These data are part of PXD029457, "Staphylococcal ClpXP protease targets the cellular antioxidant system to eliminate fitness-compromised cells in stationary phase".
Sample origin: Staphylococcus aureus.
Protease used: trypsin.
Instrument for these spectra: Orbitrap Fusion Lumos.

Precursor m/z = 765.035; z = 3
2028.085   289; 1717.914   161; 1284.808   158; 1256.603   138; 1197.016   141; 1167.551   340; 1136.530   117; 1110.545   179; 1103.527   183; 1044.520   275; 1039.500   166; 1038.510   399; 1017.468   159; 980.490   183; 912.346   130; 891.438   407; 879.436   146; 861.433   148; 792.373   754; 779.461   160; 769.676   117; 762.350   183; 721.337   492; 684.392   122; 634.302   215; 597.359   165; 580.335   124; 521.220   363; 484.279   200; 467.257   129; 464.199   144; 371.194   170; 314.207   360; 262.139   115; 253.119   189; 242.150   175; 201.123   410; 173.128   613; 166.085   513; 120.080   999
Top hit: (pyro)-QLLELM(ox)EGNVEFVASLGSDDK
Match confidence: very strong
Competing matches: -
Formula: C99H157N23O37S
Theoretical neutral mass: 2292.0831 Da
Share of listed intensity explained: 52%
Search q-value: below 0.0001
Measured neutral mass: 2292.083 Da
Ions assigned:
120.080: F immonium
792.373: y8
173.128: internal-SL-CO
721.337: y7
201.123: internal-SL
891.438: y9
1038.510: y10
521.220: y5
1167.551: y11
634.302: y6
464.199: y4
580.335: b5
262.139: y2